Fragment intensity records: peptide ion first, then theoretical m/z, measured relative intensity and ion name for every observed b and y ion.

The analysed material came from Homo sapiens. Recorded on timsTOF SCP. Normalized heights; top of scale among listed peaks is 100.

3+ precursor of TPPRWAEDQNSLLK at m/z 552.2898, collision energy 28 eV
355.19 | 48 "b6^2"; 373.28 | 38 "y3";
460.31 | 33 "y4"; 574.36 | 69 "y5";
598.28 | 48 "b10^2"; 641.79 | 57 "b11^2";
680.35 | 64 "y11^2"; 702.41 | 34 "y6";
709.38 | 43 "b6"; 728.88 | 100 "y12^2";
777.41 | 54 "y13^2"; 817.44 | 37 "y7";
946.48 | 16 "y8"

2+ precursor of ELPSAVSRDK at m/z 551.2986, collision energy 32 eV
243.13 | 24 "b2"; 340.19 | 28 "b3";
418.24 | 26 "y3"; 505.27 | 31 "y4";
604.34 | 30 "y5"; 675.38 | 68 "y6";
762.41 | 100 "y7"; 859.46 | 51 "y8"

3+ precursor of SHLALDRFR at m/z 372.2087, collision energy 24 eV
225.10 | 69 "b2"; 338.18 | 48 "b3";
389.22 | 80 "y6^2"; 445.76 | 100 "y7^2";
478.29 | 48 "y3"; 514.29 | 15 "y8^2";
777.44 | 41 "y6"

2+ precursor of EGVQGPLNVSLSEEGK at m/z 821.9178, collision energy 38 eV
333.18 | 12 "y3"; 414.20 | 96 "b4";
462.22 | 18 "y4"; 471.22 | 100 "b5";
549.25 | 76 "y5"; 662.34 | 39 "y6";
681.36 | 31 "b7"; 749.37 | 37 "y7";
795.40 | 15 "b8"; 848.44 | 31 "y8";
894.47 | 26 "b9"; 962.48 | 26 "y9";
981.50 | 19 "b10"; 1075.56 | 17 "y10";
1094.58 | 45 "b11"; 1172.62 | 21 "y11";
1229.64 | 25 "y12"; 1357.70 | 12 "y13";
1439.70 | 32 "b14"

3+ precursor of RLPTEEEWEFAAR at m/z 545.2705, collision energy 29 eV
317.19 | 98 "y3"; 519.24 | 100 "y8^2";
593.30 | 66 "y5"; 597.34 | 73 "b5";
726.38 | 83 "b6"; 779.38 | 50 "y6";
855.42 | 48 "b7"; 908.43 | 89 "y7";
1037.47 | 54 "y8"

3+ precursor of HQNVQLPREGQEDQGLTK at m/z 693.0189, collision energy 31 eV
266.12 | 58 "b2"; 479.24 | 50 "b4";
661.35 | 42 "y6"; 679.34 | 100 "y12^2";
720.38 | 80 "b6"; 766.37 | 71 "b13^2";
830.40 | 79 "b14^2"; 906.47 | 59 "y16^2";
915.45 | 52 "b16^2"